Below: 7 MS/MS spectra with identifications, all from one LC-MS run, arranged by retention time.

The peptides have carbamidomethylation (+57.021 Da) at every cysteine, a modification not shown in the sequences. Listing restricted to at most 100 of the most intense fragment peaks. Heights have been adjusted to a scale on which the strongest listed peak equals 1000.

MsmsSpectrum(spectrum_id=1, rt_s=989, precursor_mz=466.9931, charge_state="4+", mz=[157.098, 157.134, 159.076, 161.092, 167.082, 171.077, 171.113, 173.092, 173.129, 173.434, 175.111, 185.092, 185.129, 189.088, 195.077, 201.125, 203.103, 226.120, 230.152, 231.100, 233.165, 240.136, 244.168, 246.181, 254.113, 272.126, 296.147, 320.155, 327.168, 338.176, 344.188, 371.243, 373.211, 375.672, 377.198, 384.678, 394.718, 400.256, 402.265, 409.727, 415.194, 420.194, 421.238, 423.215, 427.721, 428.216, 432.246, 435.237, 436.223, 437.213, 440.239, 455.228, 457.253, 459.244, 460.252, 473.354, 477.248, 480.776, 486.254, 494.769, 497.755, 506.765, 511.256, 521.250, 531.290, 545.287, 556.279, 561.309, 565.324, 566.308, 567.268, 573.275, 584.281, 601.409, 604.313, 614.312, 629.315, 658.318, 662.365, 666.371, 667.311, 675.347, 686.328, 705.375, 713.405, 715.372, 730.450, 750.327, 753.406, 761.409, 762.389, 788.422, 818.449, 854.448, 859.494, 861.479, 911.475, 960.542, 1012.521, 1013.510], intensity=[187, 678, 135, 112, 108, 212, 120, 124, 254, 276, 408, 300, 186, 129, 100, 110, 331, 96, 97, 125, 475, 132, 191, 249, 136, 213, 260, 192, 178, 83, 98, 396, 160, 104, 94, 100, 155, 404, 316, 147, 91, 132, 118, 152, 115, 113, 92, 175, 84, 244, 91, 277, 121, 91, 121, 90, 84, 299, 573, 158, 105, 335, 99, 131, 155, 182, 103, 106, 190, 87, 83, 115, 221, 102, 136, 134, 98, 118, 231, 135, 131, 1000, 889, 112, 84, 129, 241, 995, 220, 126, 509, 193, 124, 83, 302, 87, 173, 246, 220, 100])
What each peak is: y2+ = 246.181; y3++ = 173.129; y4+ = 473.354; y5+ = 601.409; y6+ = 730.450; y7+ = 859.494; y8+ = 960.542; y8++ = 480.776; y9++ = 531.290; b3++ = 173.092; y6-NH3+ = 713.405; y7-H2O++ = 421.238; b3-H2O+ = 327.168; b4-H2O+ = 455.228; b5-H2O+ = 584.281; a2+ = 189.088
Rank 1: ESKQETTTTEEQKVVK (prob. 90%)
PTMs: none | Mass error: +0.4 ppm | Bond coverage: 9 of 15 | Protein match: Efflux transporter, RND family, MFP subunit (HMPREF0397_1743, D5REV8) | Residues: 29-44 | Protein's organism: Fusobacterium nucleatum | Neutral mass: 1863.943 Da

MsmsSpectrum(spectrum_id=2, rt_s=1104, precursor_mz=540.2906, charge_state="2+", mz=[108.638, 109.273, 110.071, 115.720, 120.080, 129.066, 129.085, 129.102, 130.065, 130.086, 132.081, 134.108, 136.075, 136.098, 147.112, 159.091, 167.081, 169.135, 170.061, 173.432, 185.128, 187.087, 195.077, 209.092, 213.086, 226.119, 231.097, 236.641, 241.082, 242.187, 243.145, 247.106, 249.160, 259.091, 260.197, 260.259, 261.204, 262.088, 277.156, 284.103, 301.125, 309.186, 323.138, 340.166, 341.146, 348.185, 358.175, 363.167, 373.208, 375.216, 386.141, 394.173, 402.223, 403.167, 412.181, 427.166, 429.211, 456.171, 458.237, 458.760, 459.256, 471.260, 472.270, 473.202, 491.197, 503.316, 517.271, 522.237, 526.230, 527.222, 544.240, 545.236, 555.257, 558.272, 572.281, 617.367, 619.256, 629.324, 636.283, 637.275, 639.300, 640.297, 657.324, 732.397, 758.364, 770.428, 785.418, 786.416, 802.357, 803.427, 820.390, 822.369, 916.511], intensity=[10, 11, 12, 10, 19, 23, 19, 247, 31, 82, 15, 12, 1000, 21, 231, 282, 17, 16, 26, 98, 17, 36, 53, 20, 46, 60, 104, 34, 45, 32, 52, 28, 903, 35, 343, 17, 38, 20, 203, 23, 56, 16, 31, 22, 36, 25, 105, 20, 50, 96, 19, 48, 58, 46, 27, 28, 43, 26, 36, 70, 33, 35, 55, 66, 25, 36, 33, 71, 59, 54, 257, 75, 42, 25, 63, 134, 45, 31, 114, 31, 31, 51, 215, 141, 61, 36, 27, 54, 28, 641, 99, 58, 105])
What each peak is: y1+ = 147.112; y2+ = 260.197; y4+ = 503.316; y5+ = 617.367; y5++ = 309.186; y6+ = 732.397; y7+ = 803.427; y7++ = 402.223; y8+ = 916.511; y8++ = 458.760; b2+ = 277.156; b3+ = 348.185; b7+ = 820.390; y1-H2O+ = 129.102; y1-NH3+ = 130.086; y2-H2O+ = 242.187; y7-H2O+ = 785.418; b8-H2O++ = 458.237; a2+ = 249.160; int(LA) = 185.128; int(NK) = 243.145; int(DNK) = 358.175; int(ADNK) = 429.211; int(NKDI) = 471.260; int(DNKD) = 473.202; Y immonium = 136.075
Rank 1: YLADNKDIK (prob. 99%)
PTMs: none | Mass error: +0.7 ppm | Bond coverage: 7 of 8 | Protein match: DUF1858 domain-containing protein (HMPREF0397_1696, D5RER1) | Residues: 103-111 | Protein's organism: Fusobacterium nucleatum | Neutral mass: 1078.567 Da

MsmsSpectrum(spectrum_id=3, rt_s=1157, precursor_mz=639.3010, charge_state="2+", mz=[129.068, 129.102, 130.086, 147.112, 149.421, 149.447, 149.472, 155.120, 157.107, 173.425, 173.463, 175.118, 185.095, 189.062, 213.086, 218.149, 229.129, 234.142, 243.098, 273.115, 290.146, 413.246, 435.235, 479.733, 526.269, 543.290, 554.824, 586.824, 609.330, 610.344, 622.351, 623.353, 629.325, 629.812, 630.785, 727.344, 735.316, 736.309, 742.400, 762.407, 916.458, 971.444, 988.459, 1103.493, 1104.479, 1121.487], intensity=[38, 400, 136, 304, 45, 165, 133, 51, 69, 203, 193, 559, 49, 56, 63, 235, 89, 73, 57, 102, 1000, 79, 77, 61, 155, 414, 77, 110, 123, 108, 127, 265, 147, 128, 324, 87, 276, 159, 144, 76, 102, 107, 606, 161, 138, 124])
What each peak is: y1+ = 175.118; y2+ = 290.146; y6+ = 735.316; y10+ = 1121.487; b5+ = 543.290; b9+ = 988.459; b10+ = 1103.493; y1-H2O+ = 157.107; y2-NH3+ = 273.115; y10-NH3+ = 1104.479; b5-NH3+ = 526.269; b9-NH3+ = 971.444; precursor-NH3++ = 630.785
Rank 1: RGLTDAQMDDR (prob. 90%)
PTMs: none | Mass error: +3.5 ppm | Bond coverage: 4 of 10 | Protein match: Acetate kinase (ackA, Q8RED7) | Residues: 257-267 | Protein's organism: Fusobacterium nucleatum | Neutral mass: 1276.587 Da

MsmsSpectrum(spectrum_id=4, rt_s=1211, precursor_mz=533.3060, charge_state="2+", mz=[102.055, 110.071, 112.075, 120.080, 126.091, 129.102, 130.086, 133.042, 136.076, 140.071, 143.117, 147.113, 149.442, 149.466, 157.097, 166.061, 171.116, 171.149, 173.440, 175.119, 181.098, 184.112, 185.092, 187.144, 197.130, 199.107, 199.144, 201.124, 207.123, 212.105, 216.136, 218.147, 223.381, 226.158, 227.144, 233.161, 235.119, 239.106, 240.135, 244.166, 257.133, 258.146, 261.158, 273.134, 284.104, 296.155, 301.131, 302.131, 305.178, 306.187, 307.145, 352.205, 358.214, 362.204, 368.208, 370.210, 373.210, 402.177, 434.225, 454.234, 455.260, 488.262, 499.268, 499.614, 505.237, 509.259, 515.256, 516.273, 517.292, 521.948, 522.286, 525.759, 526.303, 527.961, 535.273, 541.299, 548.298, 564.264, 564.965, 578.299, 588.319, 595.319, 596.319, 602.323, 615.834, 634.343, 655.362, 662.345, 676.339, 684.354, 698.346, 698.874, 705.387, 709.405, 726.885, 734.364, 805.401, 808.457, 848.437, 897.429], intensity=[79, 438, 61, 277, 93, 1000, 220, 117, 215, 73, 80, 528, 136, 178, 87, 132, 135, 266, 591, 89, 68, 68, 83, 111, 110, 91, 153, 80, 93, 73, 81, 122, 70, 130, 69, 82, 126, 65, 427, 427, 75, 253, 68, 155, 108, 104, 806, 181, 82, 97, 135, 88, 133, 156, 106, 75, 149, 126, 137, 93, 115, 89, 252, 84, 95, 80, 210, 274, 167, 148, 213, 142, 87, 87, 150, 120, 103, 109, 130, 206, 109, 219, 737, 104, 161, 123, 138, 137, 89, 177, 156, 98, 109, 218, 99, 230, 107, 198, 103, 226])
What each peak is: y1+ = 147.113; y3+ = 305.178; y4+ = 362.204; y5+ = 499.268; y6+ = 596.319; y7+ = 709.405; y8+ = 808.457; b3+ = 258.146; y1-H2O+ = 129.102; y1-NH3+ = 130.086; y6-H2O+ = 578.299; b3-H2O+ = 240.135; H immonium = 110.071
Rank 1: GTVVLPHGTGK (prob. 98%)
PTMs: none | Mass error: -0.4 ppm | Bond coverage: 7 of 10 | Protein match: Large ribosomal subunit protein uL1 (rplA, Q8RHI3) | Residues: 62-72 | Protein's organism: Fusobacterium nucleatum | Neutral mass: 1064.597 Da

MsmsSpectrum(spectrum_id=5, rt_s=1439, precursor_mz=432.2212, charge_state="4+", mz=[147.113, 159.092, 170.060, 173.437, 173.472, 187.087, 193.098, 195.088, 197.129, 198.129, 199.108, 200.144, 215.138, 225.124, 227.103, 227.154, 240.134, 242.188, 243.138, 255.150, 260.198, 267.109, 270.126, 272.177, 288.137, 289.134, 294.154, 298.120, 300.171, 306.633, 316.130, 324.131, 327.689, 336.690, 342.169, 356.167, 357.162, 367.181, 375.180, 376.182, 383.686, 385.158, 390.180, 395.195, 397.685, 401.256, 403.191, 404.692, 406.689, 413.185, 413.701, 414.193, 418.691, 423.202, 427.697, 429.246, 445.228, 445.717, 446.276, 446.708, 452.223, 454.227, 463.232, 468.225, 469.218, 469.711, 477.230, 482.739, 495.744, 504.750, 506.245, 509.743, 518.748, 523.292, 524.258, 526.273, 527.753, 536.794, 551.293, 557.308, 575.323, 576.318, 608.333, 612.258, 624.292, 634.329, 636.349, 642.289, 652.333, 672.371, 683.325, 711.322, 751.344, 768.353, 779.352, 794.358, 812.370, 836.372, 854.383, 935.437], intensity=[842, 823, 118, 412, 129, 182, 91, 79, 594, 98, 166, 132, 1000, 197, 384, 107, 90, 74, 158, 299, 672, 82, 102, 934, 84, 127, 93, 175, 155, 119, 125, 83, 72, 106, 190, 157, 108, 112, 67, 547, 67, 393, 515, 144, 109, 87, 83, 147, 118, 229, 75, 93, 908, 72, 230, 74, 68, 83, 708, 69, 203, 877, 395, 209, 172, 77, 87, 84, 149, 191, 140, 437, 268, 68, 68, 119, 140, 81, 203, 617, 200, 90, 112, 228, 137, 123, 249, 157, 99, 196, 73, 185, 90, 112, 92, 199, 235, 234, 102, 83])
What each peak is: y1+ = 147.113; y2+ = 260.198; y3+ = 446.276; y4+ = 575.323; y5+ = 672.371; y5++ = 336.690; b7+ = 854.383; b7++ = 427.697; b8++ = 477.230; b9++ = 527.753; y2-H2O+ = 242.188; y3-NH3+ = 429.246; y4-H2O+ = 557.308; b2-H2O+ = 225.124; b3-H2O+ = 385.158; b5-H2O+ = 642.289; b6-H2O+ = 779.352; b6-H2O++ = 390.180; b7-H2O+ = 836.372; b7-H2O++ = 418.691; b8-H2O+ = 935.437; b8-H2O++ = 468.225; b9-H2O++ = 518.748; a2+ = 215.138; int(HG) = 195.088; int(TP) = 199.108; int(PE) = 227.103; int(EH) = 267.109; int(WI-CO) = 272.177; int(EW-CO) = 288.137; int(CK) = 289.134; int(HGV) = 294.154; int(EW-H2O) = 298.120; int(WI) = 300.171; int(EW) = 316.130; int(EHG) = 324.131; int(PEW) = 413.185; int(EHGV) = 423.202; int(KEHG) = 452.223; W immonium = 159.092
Rank 1: ELCKEHGVTPEWIK (prob. 99%)
PTMs: only the fixed ones | Mass error: +0.1 ppm | Bond coverage: 7 of 13 | Protein match: Acetyl-CoA C-acetyltransferase (atoB, D5RE94) | Residues: 330-343 | Protein's organism: Fusobacterium nucleatum | Neutral mass: 1724.856 Da

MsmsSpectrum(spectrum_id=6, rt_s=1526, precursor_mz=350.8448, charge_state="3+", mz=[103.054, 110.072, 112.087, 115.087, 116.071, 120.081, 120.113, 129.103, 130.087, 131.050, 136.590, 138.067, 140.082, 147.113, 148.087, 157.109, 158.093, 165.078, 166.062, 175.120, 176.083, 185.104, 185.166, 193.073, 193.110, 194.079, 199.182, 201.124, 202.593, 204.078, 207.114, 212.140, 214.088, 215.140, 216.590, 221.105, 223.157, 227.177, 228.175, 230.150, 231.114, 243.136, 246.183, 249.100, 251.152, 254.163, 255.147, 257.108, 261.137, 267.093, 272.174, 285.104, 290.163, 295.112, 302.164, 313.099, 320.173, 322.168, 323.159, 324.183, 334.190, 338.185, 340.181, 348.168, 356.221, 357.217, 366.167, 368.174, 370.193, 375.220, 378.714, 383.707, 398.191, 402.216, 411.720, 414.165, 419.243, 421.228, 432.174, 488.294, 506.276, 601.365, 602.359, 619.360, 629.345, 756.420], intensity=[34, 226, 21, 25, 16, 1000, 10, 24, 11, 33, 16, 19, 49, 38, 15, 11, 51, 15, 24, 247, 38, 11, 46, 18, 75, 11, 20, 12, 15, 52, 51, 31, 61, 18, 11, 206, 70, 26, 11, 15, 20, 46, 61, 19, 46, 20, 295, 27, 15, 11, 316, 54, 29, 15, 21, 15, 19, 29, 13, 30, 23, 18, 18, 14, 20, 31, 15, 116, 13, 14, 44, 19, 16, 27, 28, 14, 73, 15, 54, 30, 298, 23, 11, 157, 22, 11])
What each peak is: y1+ = 175.120; y2+ = 272.174; y2++ = 136.590; y3+ = 419.243; y4+ = 506.276; y5+ = 619.360; y6+ = 756.420; y6++ = 378.714; b2+ = 295.112; b3+ = 432.174; b3++ = 216.590; y1-H2O+ = 157.109; y1-NH3+ = 158.093; y2-H2O+ = 254.163; y2-NH3+ = 255.147; y3-NH3+ = 402.216; b2-CH4SO+ = 231.114; b3-CH4SO+ = 368.174; b3-H2O+ = 414.165; int(IS) = 201.124; int(HI-CO) = 223.157; int(HI) = 251.152; int(M(ox)H-CO) = 257.108; int(M(ox)H) = 285.104; int(HIS-H2O) = 320.173; int(HIS) = 338.185; H immonium = 110.072; R-NH3 immonium = 112.087; F immonium = 120.081
Rank 1: FM(ox)HISFPR (prob. 99%)
PTMs: oxidation on M2 | Mass error: +0.9 ppm | Bond coverage: 6 of 7 | Neutral mass: 1049.513 Da

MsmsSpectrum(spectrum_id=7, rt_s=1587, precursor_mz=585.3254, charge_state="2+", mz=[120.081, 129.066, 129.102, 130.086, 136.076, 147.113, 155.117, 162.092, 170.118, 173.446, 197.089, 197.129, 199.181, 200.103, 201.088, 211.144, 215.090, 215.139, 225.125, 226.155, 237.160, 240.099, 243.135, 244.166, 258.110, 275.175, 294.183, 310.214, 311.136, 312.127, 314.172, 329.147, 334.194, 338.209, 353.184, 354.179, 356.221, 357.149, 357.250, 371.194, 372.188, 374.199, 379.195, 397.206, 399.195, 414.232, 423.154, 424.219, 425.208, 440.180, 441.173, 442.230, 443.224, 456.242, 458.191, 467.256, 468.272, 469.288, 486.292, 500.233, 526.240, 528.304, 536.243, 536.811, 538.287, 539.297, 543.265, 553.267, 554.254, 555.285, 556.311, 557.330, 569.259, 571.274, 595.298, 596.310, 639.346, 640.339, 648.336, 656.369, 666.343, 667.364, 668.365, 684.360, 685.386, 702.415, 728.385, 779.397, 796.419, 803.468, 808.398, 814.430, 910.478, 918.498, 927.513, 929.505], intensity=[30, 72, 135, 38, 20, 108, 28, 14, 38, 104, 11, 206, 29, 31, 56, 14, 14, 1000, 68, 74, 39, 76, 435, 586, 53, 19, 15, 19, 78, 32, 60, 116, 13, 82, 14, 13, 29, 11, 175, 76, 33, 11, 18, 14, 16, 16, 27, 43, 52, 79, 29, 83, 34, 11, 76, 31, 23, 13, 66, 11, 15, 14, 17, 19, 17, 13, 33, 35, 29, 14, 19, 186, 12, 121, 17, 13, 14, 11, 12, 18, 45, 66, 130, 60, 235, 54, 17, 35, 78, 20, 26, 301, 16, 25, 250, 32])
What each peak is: y1+ = 147.113; y2+ = 244.166; y3+ = 357.250; y4+ = 486.292; y5+ = 557.330; y6+ = 685.386; y7+ = 814.430; y8+ = 927.513; b2+ = 243.135; b3+ = 356.221; b6+ = 684.360; y1-H2O+ = 129.102; y1-NH3+ = 130.086; y2-H2O+ = 226.155; y6-NH3+ = 668.365; y6-H2O++ = 334.194; y7-H2O+ = 796.419; b2-H2O+ = 225.125; b3-H2O+ = 338.209; b6-H2O+ = 666.343; a2+ = 215.139; int(QA) = 200.103; int(AE) = 201.088; int(LP) = 211.144; int(EQ-H2O) = 240.099; int(EQ) = 258.110; int(EQA-H2O) = 311.136; int(AEL) = 314.172; int(EQA) = 329.147; int(LEQ-H2O) = 353.184; int(LEQ) = 371.194; int(LEQA) = 442.230; int(EQAE) = 458.191
Rank 1: EILEQAELPK (prob. 99%)
PTMs: none | Mass error: +2.0 ppm | Bond coverage: 8 of 9 | Protein match: Serine--tRNA ligase (serS, Q8RH11) | Residues: 241-250 | Protein's organism: Fusobacterium nucleatum | Neutral mass: 1168.636 Da

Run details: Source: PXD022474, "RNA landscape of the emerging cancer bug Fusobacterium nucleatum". In terms of species, the sample is from Fusobacterium nucleatum subsp. nucleatum ATCC 23726. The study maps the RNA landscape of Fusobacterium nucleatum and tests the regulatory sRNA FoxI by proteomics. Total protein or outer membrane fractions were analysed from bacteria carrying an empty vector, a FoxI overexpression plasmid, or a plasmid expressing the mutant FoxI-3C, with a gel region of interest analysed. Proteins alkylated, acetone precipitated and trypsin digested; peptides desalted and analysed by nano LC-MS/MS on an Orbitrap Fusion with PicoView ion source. Sample conditions: strain: ATCC 23726. Protease for the digest: trypsin. Acquisition: HCD on Orbitrap Fusion.